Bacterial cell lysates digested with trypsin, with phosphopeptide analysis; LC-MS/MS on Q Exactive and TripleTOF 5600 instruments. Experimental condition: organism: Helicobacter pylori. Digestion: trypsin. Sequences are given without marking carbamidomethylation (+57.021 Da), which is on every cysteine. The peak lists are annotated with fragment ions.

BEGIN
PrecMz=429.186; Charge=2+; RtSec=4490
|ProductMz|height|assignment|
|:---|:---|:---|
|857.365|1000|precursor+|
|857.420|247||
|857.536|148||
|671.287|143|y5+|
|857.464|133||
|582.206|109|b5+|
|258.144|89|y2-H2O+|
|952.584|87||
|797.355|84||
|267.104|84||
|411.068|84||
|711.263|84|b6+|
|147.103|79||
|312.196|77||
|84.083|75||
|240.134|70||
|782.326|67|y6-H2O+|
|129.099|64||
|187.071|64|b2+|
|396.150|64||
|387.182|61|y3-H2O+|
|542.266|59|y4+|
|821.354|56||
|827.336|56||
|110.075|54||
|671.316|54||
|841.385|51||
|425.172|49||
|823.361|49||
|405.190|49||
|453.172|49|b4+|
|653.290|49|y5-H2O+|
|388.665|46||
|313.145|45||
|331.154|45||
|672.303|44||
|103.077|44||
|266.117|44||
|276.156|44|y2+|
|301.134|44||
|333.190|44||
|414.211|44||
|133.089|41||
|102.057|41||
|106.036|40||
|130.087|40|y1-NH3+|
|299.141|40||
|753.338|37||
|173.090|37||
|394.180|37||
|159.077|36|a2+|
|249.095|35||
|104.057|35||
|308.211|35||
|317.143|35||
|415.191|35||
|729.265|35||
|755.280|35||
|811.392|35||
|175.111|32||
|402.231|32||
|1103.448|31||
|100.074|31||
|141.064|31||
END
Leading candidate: GEEHEEK
Certainty: 90%
Calculated monoisotopic mass: 856.3563 Da; Matched intensity: 40%; Cleavages seen: 5 of 6; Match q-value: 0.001; From protein: Bifunctional DNA-directed RNA polymerase subunit beta-beta' (rpoBC, O25806); Organism: Helicobacter pylori; Residues the ladder does not order: G1-E2